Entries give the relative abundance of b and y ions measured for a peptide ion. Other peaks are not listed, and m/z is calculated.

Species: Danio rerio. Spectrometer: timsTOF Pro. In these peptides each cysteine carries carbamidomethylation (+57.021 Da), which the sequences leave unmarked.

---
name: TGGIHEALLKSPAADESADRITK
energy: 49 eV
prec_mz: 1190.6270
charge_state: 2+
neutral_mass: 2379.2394
moz: [361.245,466.241,517.346,595.283,632.373,666.321,703.410,779.405,790.442,892.489,919.484,1020.584,1034.511,1107.616,1273.638,1360.670,1601.849]
rel: [136,580,679,1000,247,358,593,531,457,494,247,346,123,494,519,271,259]
ion: ["y3","b5","y4","b6","y5","b7","y6","b8","y7","b9","y8","b10","y9","b11","y12","y13","y15"]

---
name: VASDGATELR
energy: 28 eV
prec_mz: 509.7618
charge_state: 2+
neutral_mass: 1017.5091
moz: [288.203,417.246,518.293,589.330,602.278,646.352,761.379,844.405,848.411,919.448]
rel: [1000,742,629,528,135,101,629,449,730,101]
ion: ["y2","y3","y4","y5","b7","y6","y7","b9","y8","y9"]

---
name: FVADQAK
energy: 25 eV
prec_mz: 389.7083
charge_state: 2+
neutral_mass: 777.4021
moz: [218.150,247.144,318.181,346.208,461.235,532.273,631.341]
rel: [615,461,92,1000,838,823,931]
ion: ["y2","b2","b3","y3","y4","y5","y6"]

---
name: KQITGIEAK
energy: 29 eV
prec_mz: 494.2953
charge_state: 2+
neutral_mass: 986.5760
moz: [257.161,347.193,370.245,460.277,471.293,517.298,528.314,618.346,641.398,731.430,770.441,841.478,859.488]
rel: [108,731,344,355,376,731,570,946,247,667,441,1000,516]
ion: ["b2","y3","b3","y4","b4","y5","b5","y6","b6","y7","b7","b8","y8"]

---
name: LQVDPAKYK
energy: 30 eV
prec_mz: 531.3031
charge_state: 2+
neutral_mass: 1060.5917
moz: [242.150,310.176,341.218,438.271,456.245,509.308,606.361,624.335,721.388,752.430,820.456,915.493,948.515]
rel: [384,174,199,424,196,359,1000,163,609,83,801,83,210]
ion: ["b2","y2","b3","y3","b4","y4","y5","b6","y6","b7","y7","b8","y8"]

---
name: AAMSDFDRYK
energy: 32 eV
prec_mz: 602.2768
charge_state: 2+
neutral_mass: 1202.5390
moz: [274.122,310.176,361.154,466.277,476.181,581.304,623.249,728.373,738.276,843.400,894.377,930.432,1057.441,1061.472,1132.509]
rel: [163,175,166,710,33,184,109,768,82,305,145,1000,163,169,57]
ion: ["b3","y2","b4","y3","b5","y4","b6","y5","b7","y6","b8","y7","b9","y8","y9"]

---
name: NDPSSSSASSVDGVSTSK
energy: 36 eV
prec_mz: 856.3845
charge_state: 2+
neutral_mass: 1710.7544
moz: [234.145,327.130,414.162,422.225,578.314,675.258,693.341,746.295,1124.543]
rel: [1000,649,138,883,458,340,298,287,489]
ion: ["y2","b3","b4","y4","y6","b7","y7","b8","y12"]

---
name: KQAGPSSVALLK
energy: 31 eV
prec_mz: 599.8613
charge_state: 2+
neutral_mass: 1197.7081
moz: [257.161,260.197,328.198,373.281,385.219,444.318,543.386,569.304,630.419,656.336,717.451,755.405,814.503,826.442,871.525,939.526,942.562,1052.610,1070.620]
rel: [398,968,1000,473,893,280,398,355,495,559,215,452,731,559,129,656,688,204,398]
ion: ["b2","y2","b3","y3","b4","y4","y5","b6","y6","b7","y7","b8","y8","b9","y9","b10","y10","b11","y11"]

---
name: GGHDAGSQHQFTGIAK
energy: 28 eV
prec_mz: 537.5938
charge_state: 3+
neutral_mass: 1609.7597
moz: [218.150,252.109,331.234,367.136,388.255,424.176,438.173,451.248,488.205,489.303,495.195,558.793,561.739,582.227,587.304,612.263,622.823,636.372,640.774,680.336,697.316,710.285,732.834,748.866,764.430,847.344,901.489,975.403,1116.580,1122.471,1280.540]
rel: [588,389,344,1000,427,618,618,351,458,92,252,420,183,198,168,679,389,695,573,840,519,206,115,427,84,344,397,221,153,76,84]
ion: ["y2","b3","y3","b4","y4","b9^2","b5","y8^2","b10^2","y5","b6","y10^2","b11^2","b7","y11^2","b12^2","y12^2","y6","b13^2","y13^2","b14^2","b8","b15^2","y14^2","y7","b9","y8","b10","y10","b11","b13"]

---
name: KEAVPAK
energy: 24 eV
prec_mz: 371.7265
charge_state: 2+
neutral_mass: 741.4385
moz: [218.150,258.145,315.203,329.182,414.271,428.250,485.308,525.303,596.340,614.351]
rel: [366,458,1000,289,246,570,345,331,401,528]
ion: ["y2","b2","y3","b3","y4","b4","y5","b5","b6","y6"]